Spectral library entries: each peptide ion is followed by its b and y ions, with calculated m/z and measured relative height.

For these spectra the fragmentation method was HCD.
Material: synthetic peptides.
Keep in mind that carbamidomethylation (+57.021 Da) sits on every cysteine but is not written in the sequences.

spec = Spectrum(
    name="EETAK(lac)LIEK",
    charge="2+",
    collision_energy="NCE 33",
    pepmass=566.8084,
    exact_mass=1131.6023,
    productMz=[147.113, 259.092, 276.155, 351.723, 360.140, 387.242, 389.239, 437.766, 502.324, 702.440, 744.377, 773.477, 874.524, 986.504, 1003.567],
    I=[77.8, 26.5, 49.0, 4.6, 2.1, 7.4, 51.3, 7.8, 78.7, 100.0, 6.9, 63.9, 83.0, 4.8, 4.9],
    assignment=["y1", "b2", "y2", "y5(2+)", "b3", "y6(2+)", "y3", "y7(2+)", "y4", "y5", "b6", "y6", "y7", "b8", "y8"]
)

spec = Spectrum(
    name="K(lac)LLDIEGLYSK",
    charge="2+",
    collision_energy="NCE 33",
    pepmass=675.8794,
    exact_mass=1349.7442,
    productMz=[147.113, 234.145, 314.207, 397.208, 427.292, 510.292, 542.318, 567.314, 696.356, 784.445, 809.440, 841.467, 924.467, 1037.551, 1150.635],
    I=[13.8, 21.3, 37.7, 39.0, 21.8, 6.2, 11.3, 31.1, 22.2, 2.1, 27.2, 2.4, 42.0, 100.0, 21.8],
    assignment=["y1", "y2", "b2", "y3", "b3", "y4", "b4", "y5", "y6", "b6", "y7", "b7", "y8", "y9", "y10"]
)

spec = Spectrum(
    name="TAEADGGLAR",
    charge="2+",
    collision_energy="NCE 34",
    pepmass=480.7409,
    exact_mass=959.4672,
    productMz=[173.092, 175.119, 246.156, 359.240, 373.172, 416.262, 473.283],
    I=[10.3, 100.0, 9.3, 6.4, 16.7, 4.8, 33.5],
    assignment=["b2", "y1", "y2", "y3", "b4", "y4", "y5"]
)

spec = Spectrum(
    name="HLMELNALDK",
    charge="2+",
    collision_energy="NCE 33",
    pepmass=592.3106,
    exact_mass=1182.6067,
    productMz=[147.113, 251.150, 262.140, 375.224, 382.191, 405.202, 446.261, 511.233, 560.304, 624.317, 673.388, 738.360, 802.430, 809.397, 922.482, 933.471, 1037.508, 1046.555],
    I=[60.3, 91.2, 36.5, 15.0, 6.2, 2.9, 14.2, 14.1, 12.1, 13.3, 13.4, 26.2, 16.8, 38.9, 5.8, 100.0, 21.8, 43.8],
    assignment=["y1", "b2", "y2", "y3", "b3", "b7(2+)", "y4", "b4", "y5", "b5", "y6", "b6", "y7", "b7", "b8", "y8", "b9", "y9"]
)

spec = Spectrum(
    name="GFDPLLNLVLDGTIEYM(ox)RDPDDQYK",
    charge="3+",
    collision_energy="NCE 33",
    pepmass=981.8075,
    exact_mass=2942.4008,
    productMz=[147.113, 205.097, 310.176, 320.124, 417.177, 438.235, 530.261, 553.262, 643.345, 673.788, 757.388, 765.341, 873.886, 880.368, 931.399, 987.941, 1037.475, 1094.017, 1151.039, 1207.581, 1264.123, 1346.568, 1475.611, 1746.764],
    I=[34.7, 39.3, 35.6, 24.1, 22.2, 29.2, 15.1, 30.7, 25.9, 7.8, 8.5, 100.0, 43.4, 7.5, 22.5, 43.7, 46.4, 33.9, 48.8, 21.7, 11.8, 10.3, 15.9, 15.1],
    assignment=["y1", "b2", "y2", "b3", "b4", "y3", "b5", "y4", "b6", "y10(2+)", "b7", "y6", "y14(2+)", "y7", "y15(2+)", "y16(2+)", "y17(2+)", "y18(2+)", "y19(2+)", "y20(2+)", "y21(2+)", "y10", "y11", "y14"]
)

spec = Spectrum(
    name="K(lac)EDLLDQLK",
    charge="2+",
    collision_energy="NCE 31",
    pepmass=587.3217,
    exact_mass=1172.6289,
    productMz=[147.113, 260.197, 330.166, 365.229, 388.255, 445.193, 487.264, 503.282, 558.277, 616.366, 671.361, 729.451, 844.477, 914.447, 973.520, 1027.531],
    I=[40.5, 18.4, 51.8, 0.5, 11.5, 46.3, 1.8, 32.2, 14.9, 35.4, 5.3, 20.1, 100.0, 4.8, 51.7, 0.8],
    assignment=["y1", "y2", "b2", "y6(2+)", "y3", "b3", "y8(2+)", "y4", "b4", "y5", "b5", "y6", "y7", "b7", "y8", "b8"]
)

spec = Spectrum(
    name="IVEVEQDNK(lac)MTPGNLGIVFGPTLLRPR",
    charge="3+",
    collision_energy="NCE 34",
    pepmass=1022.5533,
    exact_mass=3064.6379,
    productMz=[175.119, 213.160, 272.172, 342.202, 426.774, 428.273, 441.271, 455.285, 528.819, 541.357, 570.313, 578.353, 634.896, 654.441, 663.406, 719.948, 776.970, 805.480, 813.399, 852.541, 854.007, 904.531, 909.563, 927.442, 970.051, 1056.631, 1070.109, 1127.130, 1155.700, 1184.644, 1248.673, 1313.194, 1325.805, 1362.729, 1427.250, 1438.889, 1707.006],
    I=[12.0, 78.3, 13.4, 67.9, 6.8, 3.2, 14.9, 19.9, 20.0, 2.7, 4.1, 21.0, 2.3, 3.2, 12.5, 4.7, 2.7, 4.3, 5.1, 3.9, 100.0, 51.9, 8.1, 2.6, 72.8, 6.3, 30.9, 75.0, 3.8, 60.0, 49.0, 52.6, 3.7, 24.8, 25.8, 2.8, 4.3],
    assignment=["y1", "b2", "y2", "b3", "y7(2+)", "y3", "b4", "y8(2+)", "y9(2+)", "y4", "b5", "y10(2+)", "y11(2+)", "y5", "y12(2+)", "y13(2+)", "y14(2+)", "y15(2+)", "b7", "y7", "y16(2+)", "y17(2+)", "y8", "b8", "y18(2+)", "y9", "y19(2+)", "y20(2+)", "y10", "y21(2+)", "y22(2+)", "y23(2+)", "y12", "y24(2+)", "y25(2+)", "y13", "y16"]
)

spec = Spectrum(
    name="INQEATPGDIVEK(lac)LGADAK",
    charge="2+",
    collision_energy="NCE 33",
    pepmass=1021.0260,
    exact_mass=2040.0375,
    productMz=[147.113, 218.150, 228.134, 333.177, 356.193, 404.214, 461.235, 485.235, 556.273, 574.320, 657.320, 692.870, 774.436, 903.478, 1002.547, 1115.631, 1230.658, 1287.679, 1384.732, 1485.780, 1556.817, 1685.859],
    I=[12.3, 11.9, 16.1, 7.5, 18.3, 3.4, 26.7, 11.1, 4.4, 22.0, 2.8, 5.5, 20.8, 18.2, 11.9, 8.7, 5.0, 11.0, 100.0, 19.4, 14.5, 5.0],
    assignment=["y1", "y2", "b2", "y3", "b3", "y4", "y5", "b4", "b5", "y6", "b6", "y13(2+)", "y7", "y8", "y9", "y10", "y11", "y12", "y13", "y14", "y15", "y16"]
)

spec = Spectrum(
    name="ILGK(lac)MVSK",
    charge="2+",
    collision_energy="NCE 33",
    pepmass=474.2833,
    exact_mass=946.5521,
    productMz=[147.113, 227.175, 234.145, 333.213, 464.254, 664.370, 721.391, 834.475],
    I=[31.5, 16.6, 17.2, 11.6, 14.6, 6.9, 100.0, 44.5],
    assignment=["y1", "b2", "y2", "y3", "y4", "y5", "y6", "y7"]
)